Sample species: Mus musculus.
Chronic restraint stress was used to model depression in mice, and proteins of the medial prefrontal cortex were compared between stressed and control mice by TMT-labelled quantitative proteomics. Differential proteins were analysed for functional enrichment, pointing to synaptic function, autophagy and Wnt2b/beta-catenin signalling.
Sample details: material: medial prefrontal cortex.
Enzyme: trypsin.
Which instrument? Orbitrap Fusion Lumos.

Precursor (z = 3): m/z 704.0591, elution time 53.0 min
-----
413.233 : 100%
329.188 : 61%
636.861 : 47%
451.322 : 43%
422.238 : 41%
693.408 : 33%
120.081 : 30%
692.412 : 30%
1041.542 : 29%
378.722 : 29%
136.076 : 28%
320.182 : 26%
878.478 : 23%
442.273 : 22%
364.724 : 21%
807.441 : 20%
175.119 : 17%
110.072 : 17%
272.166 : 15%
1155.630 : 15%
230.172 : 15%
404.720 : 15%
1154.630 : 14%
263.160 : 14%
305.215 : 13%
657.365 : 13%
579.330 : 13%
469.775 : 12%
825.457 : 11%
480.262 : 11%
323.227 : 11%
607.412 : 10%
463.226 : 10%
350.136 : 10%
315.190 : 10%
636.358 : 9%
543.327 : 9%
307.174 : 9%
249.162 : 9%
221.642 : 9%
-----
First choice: (+304.21)-HTNVSILYADIVGFTR (prob. 0.99)
Molecular formula: C90[13C]7H153N23[15N]2O27
Theoretical neutral mass: 2109.1543 Da
Bonds covered: 13 of 15
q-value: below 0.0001
Source protein: Adenylate cyclase type 2 (Adcy2, Q80TL1)
Residues: 285-300
Neutral mass: 2109.155 Da
Residues the ladder does not order: G13-T15
Peak assignments:
-----
413.233 : 100% = b5-H2O^2
329.188 : 61% = b3^2
636.861 : 47% = ?
451.322 : 43% = ?
422.238 : 41% = b5^2
693.408 : 33% = ?
120.081 : 30% = imm F
692.412 : 30% = y6
1041.542 : 29% = y9
378.722 : 29% = b4^2
136.076 : 28% = imm Y
320.182 : 26% = b3-H2O^2
878.478 : 23% = y8
442.273 : 22% = b1
364.724 : 21% = ?
807.441 : 20% = y7
175.119 : 17% = y1
110.072 : 17% = imm H
272.166 : 15% = b2^2
1155.630 : 15% = y10 13C
230.172 : 15% = ?
404.720 : 15% = ?
1154.630 : 14% = y10
263.160 : 14% = b2-H2O^2
305.215 : 13% = intact tag
657.365 : 13% = b3
579.330 : 13% = y5
469.775 : 12% = b6-H2O^2
825.457 : 11% = b5-H2O
480.262 : 11% = y4
323.227 : 11% = ?
607.412 : 10% = ?
463.226 : 10% = ?
350.136 : 10% = YAD internal
315.190 : 10% = ?
636.358 : 9% = ?
543.327 : 9% = b2
307.174 : 9% = ?
249.162 : 9% = ?
221.642 : 9% = b1^2
-----